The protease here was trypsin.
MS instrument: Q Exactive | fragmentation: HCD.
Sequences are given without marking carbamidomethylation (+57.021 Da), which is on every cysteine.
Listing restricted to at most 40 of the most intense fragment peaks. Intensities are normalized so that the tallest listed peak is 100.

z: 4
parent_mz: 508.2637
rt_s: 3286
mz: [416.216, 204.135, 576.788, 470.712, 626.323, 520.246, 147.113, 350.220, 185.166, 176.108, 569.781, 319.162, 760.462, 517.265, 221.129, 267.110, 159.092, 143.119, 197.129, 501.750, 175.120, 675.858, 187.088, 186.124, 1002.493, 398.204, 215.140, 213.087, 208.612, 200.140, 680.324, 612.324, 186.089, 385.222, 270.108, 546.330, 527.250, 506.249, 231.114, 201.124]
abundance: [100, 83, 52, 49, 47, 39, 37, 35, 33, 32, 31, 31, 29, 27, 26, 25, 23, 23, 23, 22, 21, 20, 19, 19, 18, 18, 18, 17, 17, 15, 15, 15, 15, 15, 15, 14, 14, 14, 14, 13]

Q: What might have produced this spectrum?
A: VIHESSN(deam)LRDVVYTPDGK
Conf.: 0.85

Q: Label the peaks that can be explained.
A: {"147.113": "y1", "185.166": "a2", "186.124": "y2-H2O", "204.135": "y2", "208.612": "y4++", "213.087": "internal-PD", "267.110": "internal-HE", "270.108": "internal-PDG", "319.162": "y3", "350.220": "b3", "385.222": "internal-N(deam)LR", "398.204": "y4-H2O", "416.216": "y4", "517.265": "y5", "576.788": "b10++", "626.323": "b11++", "675.858": "b12++", "680.324": "y6"}

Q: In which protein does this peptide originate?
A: Hydrazine synthase subunit beta (kuste2859, Q1Q0T4, Kuenenia stuttgartiensis), residues 219 to 236 (other genes whose proteins hold it: 2).

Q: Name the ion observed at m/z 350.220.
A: Identity of m/z 350.220: b3 - the first 3 residues (VIH), charge 1+.

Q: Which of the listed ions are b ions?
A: b3, b10, b11 and b12.